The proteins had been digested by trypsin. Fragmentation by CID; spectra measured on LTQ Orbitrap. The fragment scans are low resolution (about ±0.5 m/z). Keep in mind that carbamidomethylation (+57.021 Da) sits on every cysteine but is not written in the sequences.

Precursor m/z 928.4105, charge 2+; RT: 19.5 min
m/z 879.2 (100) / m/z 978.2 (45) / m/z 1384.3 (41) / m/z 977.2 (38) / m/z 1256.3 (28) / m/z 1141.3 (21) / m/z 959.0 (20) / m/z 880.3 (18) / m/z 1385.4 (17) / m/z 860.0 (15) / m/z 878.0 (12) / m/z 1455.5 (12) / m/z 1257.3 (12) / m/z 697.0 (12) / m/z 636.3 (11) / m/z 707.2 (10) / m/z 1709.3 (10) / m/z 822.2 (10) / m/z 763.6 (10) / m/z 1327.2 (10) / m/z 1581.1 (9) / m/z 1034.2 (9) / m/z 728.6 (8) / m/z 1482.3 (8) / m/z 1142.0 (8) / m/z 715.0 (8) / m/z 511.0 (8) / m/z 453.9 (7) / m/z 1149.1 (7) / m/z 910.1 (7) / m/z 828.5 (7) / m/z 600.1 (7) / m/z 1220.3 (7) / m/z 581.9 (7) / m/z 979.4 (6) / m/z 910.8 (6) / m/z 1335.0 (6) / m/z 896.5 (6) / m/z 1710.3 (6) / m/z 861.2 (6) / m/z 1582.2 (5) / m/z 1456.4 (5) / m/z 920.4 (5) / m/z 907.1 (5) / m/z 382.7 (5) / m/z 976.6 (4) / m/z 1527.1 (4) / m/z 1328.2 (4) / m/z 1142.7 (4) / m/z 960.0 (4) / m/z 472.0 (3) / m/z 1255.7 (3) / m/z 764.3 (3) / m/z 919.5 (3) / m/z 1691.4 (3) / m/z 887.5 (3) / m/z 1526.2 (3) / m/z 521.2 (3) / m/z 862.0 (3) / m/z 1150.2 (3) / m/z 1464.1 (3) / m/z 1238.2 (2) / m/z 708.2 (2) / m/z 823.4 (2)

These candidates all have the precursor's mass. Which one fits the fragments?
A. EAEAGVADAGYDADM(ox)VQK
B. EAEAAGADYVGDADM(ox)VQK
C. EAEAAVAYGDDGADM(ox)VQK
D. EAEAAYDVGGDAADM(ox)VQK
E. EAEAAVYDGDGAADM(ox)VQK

B. The b and y ion matches total 15 for A, 26 for B, 19 for C, 15 for D and 15 for E.

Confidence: very strong, 99%
Fragment ions:
- 521.2: y4
- 636.3: y5 +D
- 707.2: y6 +A
- 822.2: y7 +D
- 879.2: y8 +G
- 978.2: y9 +V
- 1141.3: y10 +Y
- 1256.3: y11 +D
- 1327.2: y12 +A
- 1384.3: y13 +G
- 1455.5: y14 +A
- 728.6: y14++
- 763.6: y15++ +A
- 472.0: b5
- 600.1: b7 +GA
- 715.0: b8 +D
- 878.0: b9 +Y
- 977.2: b10 +V
- 1034.2: b11 +G
- 1149.1: b12 +D
- 1220.3: b13 +A
- 1482.3: b15 +DM(ox)
- 1709.3: b17 +VQ
- 453.9: b5-H2O
- 511.0: b6-H2O
- 581.9: b7-H2O
- 697.0: b8-H2O
- 860.0: b9-H2O
- 959.0: b10-H2O
- 1691.4: b17-H2O
- 708.2: y6 13C
- 823.4: y7 13C
- 880.3: y8 13C
- 960.0: b10-H2O 13C
- 1150.2: b12 13C
- 1257.3: y11 13C
- 1328.2: y12 13C
- 1385.4: y13 13C
- 1456.4: y14 13C
- 1710.3: b17 13C